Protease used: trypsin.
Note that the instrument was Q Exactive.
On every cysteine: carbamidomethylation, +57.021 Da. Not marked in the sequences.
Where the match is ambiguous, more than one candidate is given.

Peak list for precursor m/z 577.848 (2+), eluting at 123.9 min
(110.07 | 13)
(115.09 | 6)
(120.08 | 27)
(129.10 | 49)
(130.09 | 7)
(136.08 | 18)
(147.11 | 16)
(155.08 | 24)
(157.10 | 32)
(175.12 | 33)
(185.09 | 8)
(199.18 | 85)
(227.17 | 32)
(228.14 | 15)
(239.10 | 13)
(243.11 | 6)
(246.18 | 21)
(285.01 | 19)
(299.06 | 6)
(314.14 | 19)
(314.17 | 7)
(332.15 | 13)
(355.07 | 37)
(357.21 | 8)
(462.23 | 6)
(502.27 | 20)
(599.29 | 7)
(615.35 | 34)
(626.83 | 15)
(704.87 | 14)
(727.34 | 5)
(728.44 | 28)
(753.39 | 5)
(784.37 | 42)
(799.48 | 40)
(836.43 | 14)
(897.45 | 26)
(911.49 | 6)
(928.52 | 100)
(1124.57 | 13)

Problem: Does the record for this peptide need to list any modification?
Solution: The answer is no.

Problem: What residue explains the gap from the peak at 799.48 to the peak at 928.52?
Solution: The residue mass of glutamate (E) is 129.04, which matches the gap of 129.04.

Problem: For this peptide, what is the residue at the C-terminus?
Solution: Arginine (R)

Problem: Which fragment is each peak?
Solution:
y1: 175.12
y4: 502.27
y5: 615.35
y6: 728.44
y7: 799.48
y8: 928.52
b2: 227.17
y8-NH3: 911.49
a2: 199.18
int. LN: 228.14
int. IEA: 314.17

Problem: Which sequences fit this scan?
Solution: LIEALLNNVR, 99%